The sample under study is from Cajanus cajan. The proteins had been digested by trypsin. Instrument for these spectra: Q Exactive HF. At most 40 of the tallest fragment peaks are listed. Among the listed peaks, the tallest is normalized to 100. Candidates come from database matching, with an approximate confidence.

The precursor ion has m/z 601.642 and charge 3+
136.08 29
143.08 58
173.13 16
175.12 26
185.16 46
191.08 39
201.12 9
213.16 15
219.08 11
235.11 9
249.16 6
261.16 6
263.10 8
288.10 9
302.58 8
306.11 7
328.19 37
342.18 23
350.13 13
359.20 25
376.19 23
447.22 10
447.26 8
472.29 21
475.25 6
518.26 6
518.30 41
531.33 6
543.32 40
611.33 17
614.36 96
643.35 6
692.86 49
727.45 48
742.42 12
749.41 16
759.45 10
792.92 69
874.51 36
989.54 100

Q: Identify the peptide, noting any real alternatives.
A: SMSLYADYIVESLRR
Match probability: 0.99
Alternatives: none

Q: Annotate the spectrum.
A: y1 = 175.12; y4 = 531.33; y6 = 759.45; y8²⁺ = 518.30; y10²⁺ = 611.33; y11²⁺ = 692.86; y12²⁺ = 749.41; y13²⁺ = 792.92; b2 = 219.08; b3 = 306.11; y5-NH3 = 643.35; y6-NH3 = 742.42; b3-H2O = 288.10; a2 = 191.08; int. YAD = 350.13; imm(Y) = 136.08
Likely also present: VIDFLAALPSR (2+), giving b2 = 213.16; b3 = 328.19; y3 = 359.20; y4 = 472.29; b4 = 475.25; y5 = 543.32; y6 = 614.36; y7 = 727.45; y8 = 874.51; y9 = 989.54